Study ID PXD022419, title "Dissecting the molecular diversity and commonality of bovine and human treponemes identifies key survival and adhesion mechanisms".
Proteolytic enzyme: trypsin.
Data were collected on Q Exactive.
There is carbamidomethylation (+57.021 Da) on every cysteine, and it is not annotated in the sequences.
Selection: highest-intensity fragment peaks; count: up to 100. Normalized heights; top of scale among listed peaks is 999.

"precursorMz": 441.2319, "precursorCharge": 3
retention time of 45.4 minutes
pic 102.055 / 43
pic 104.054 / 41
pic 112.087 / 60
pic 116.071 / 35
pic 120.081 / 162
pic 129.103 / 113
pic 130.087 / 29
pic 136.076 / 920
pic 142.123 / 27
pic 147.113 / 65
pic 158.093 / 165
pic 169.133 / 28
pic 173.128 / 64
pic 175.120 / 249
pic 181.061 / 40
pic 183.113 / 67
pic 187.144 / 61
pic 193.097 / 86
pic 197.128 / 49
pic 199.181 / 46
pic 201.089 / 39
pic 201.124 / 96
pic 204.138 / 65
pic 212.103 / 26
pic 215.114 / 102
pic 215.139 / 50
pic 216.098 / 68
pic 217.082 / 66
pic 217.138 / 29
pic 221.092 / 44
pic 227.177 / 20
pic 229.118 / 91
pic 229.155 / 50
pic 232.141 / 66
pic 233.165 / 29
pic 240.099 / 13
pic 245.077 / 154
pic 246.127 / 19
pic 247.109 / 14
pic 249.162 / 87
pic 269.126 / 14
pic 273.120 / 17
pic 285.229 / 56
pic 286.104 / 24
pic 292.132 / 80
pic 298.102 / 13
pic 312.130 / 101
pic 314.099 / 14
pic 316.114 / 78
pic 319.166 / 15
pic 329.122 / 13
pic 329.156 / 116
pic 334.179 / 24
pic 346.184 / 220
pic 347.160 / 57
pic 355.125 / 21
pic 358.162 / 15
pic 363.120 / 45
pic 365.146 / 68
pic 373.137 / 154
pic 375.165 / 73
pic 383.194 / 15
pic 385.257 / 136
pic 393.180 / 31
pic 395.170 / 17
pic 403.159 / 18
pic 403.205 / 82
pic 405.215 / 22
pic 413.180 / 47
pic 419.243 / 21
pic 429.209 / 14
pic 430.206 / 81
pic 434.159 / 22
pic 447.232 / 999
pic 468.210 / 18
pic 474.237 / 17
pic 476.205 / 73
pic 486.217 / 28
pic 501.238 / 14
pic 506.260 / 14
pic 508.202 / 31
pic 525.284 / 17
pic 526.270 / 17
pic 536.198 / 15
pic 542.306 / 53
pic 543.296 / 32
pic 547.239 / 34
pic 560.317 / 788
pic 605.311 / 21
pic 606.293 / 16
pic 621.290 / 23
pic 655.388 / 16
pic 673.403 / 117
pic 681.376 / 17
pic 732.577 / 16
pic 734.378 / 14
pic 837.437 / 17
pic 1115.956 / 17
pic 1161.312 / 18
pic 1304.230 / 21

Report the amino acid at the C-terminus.
Arginine, R.

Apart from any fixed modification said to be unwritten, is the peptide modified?
No reportable modification.

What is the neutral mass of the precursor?
Mass (neutral) 1320.674 Da, computed as (m/z − 1.00728) × 3.

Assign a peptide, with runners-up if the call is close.
LDEAGYIITNGR
Probability: 0.99

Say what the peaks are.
{"175.120": "y1", "232.141": "y2", "346.184": "y3", "447.232": "y4", "560.317": "y5", "673.403": "y6", "229.118": "b2", "358.162": "b3", "486.217": "b5", "158.093": "y1-NH3", "215.114": "y2-NH3", "329.156": "y3-NH3", "430.206": "y4-NH3", "542.306": "y5-H2O", "655.388": "y6-H2O", "468.210": "b5-H2O", "201.124": "a2", "187.144": "int IT-CO", "193.097": "int GY-CO", "197.128": "int IT-H2O", "199.181": "int II-CO", "201.089": "int EA", "215.139": "int IT", "216.098": "int TN", "217.082": "int DE-CO", "221.092": "int GY", "227.177": "int II", "245.077": "int DE", "273.120": "int TNG", "292.132": "int AGY", "298.102": "int DEA-H2O", "316.114": "int DEA", "334.179": "int GYI", "373.137": "int DEAG", "405.215": "int AGYI", "102.055": "Imm-E", "112.087": "Imm-R-NH3", "136.076": "Imm-Y"}

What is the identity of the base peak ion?
At m/z 447.232: y4, corresponding to the last 4 residues (TNGR), charge 1+.